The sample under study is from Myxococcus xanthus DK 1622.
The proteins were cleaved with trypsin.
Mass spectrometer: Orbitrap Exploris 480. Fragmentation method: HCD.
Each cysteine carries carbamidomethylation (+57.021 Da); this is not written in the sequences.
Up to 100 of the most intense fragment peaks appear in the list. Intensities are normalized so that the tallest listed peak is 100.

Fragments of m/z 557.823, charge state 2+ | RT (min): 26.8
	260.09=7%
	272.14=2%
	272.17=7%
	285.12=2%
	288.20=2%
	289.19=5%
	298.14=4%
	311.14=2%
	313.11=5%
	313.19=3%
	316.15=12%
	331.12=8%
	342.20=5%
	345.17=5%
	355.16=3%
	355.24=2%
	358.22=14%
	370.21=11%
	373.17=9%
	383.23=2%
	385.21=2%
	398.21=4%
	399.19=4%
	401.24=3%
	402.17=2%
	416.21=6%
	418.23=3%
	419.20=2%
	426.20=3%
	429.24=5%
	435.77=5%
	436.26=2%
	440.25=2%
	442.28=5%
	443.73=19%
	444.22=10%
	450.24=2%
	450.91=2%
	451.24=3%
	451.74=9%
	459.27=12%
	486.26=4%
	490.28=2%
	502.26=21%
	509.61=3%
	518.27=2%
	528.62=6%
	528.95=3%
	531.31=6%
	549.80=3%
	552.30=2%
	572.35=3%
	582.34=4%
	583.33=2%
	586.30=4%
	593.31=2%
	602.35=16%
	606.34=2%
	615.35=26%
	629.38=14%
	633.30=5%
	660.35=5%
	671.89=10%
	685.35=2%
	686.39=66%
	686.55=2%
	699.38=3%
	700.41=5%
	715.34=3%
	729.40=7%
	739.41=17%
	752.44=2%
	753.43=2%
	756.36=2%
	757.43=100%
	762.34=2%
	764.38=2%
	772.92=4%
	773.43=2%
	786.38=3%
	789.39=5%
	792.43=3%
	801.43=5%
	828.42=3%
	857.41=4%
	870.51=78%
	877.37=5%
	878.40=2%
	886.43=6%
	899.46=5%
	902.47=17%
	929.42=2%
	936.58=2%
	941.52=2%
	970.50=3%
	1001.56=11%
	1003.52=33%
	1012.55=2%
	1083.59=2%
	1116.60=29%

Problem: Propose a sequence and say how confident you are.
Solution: IMIAGGLGNIR, probability 0.90; alternatively IMLAGGIGNIR, probability 0.05
Mass alone cannot separate the I and L versions.

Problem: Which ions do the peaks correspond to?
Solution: 288.20: y2, 358.22: b3, 385.21: y3-NH3, 435.77: y9++, 459.27: y4, 572.35: y5, 629.38: y6, 686.39: y7, 757.43: y8, 870.51: y9, 1001.56: y10